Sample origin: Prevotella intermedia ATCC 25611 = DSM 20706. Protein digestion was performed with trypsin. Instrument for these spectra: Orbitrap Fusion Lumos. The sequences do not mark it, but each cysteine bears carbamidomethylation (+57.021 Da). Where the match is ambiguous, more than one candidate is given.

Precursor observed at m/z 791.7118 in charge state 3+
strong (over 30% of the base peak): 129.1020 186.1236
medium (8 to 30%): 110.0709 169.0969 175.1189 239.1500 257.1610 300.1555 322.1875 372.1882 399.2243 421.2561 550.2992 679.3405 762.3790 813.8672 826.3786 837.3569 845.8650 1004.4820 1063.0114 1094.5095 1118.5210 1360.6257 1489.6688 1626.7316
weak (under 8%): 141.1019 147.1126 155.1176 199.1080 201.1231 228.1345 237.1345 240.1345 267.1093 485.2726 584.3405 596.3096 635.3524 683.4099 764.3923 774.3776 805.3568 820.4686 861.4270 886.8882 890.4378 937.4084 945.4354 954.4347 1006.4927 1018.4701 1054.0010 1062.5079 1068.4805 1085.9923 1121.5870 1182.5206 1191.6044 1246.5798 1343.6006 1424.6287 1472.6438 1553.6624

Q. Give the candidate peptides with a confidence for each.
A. GKADIVVHENQNNQM[Oxidation]EEVFR [high, 99%]

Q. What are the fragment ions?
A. b2+ 186.1236, H immonium 110.0709, y6-CH4SO+ 762.3790, y5+ 679.3405, y13-CH4SO++ 813.8672, y11-CH4SO+ 1360.6257, y3+ 421.2561, y1+ 175.1189, y18++ 1094.5095, internal-ADI 300.1555, y2+ 322.1875, y12-CH4SO+ 1489.6688, y8-CH4SO+ 1004.4820, b4+ 372.1882, internal-ADIV 399.2243, y18-CH4SO++ isotope 1063.0114, y9-CH4SO+ 1118.5210, y4+ 550.2992, b2-NH3+ 169.0969, y13++ 845.8650, b3-H2O+ 239.1500, y13-NH3++ 837.3569, y13-CH4SO+ 1626.7316, y6+ 826.3786, b3+ 257.1610, y7-CH4SO+ 890.4378, y8+ 1068.4805, internal-HE 267.1093, y10-CH4SO+ 1246.5798, y9+ 1182.5206, y18-CH4SO++ 1062.5079, b7+ 683.4099, b5+ 485.2726, y12+ 1553.6624, y7+ 954.4347, internal-VH 237.1345, y11+ 1424.6287, y18-NH3++ 1085.9923, b3-NH3+ 240.1345, b6+ 584.3405, b11++ 596.3096, b14++ 774.3776, y14-NH3++ 886.8882, y7-NH3+ 937.4084, b8+ 820.4686, b11+ 1191.6044